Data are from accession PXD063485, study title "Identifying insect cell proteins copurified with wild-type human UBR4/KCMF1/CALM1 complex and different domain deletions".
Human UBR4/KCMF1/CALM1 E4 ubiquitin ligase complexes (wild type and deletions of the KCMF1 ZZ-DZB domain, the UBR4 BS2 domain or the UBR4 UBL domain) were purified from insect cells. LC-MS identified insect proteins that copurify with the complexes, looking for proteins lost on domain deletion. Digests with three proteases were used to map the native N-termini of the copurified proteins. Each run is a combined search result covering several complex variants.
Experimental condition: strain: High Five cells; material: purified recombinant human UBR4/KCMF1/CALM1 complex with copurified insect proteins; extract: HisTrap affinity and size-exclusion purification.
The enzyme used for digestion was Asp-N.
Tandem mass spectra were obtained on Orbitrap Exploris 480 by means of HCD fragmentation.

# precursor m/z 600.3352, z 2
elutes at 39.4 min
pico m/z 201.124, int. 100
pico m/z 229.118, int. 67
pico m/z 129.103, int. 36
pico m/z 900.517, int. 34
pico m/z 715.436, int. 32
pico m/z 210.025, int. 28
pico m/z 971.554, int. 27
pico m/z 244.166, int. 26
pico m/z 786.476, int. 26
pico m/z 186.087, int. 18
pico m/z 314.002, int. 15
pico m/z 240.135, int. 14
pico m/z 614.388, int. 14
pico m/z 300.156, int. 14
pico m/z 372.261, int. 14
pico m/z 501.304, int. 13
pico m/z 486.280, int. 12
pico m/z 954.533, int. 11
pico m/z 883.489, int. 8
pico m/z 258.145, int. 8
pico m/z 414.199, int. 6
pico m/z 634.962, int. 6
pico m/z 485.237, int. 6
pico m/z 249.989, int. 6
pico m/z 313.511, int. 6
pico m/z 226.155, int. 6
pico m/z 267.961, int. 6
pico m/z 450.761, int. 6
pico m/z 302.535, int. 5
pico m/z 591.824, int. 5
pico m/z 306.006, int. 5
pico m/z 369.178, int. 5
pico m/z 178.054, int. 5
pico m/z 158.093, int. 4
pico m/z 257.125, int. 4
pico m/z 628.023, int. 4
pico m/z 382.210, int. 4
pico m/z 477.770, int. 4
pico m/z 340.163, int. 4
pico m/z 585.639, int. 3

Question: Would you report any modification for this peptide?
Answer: No, none.

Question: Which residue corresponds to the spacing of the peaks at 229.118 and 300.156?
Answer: The gap is 71.038, which matches alanine (A), residue mass 71.037.

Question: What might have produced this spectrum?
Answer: DLANATIEKPK, probability 0.99

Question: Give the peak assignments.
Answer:
- y1-18, 129.103
- AN-28 internal, 158.093
- AN internal, 186.087
- a2, 201.124
- y2-18, 226.155
- b2, 229.118
- EK-18 internal, 240.135
- y2, 244.166
- ANA internal, 257.125
- EK internal, 258.145
- b3, 300.156
- y3, 372.261
- b4, 414.199
- y8^2+, 450.761
- y9-17^2+, 477.770
- b5, 485.237
- y9^2+, 486.280
- y4, 501.304
- p-17^2+, 591.824
- y5, 614.388
- y6, 715.436
- y7, 786.476
- y8-17, 883.489
- y8, 900.517
- y9-17, 954.533
- y9, 971.554

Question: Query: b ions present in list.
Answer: b2, b3, b4 and b5.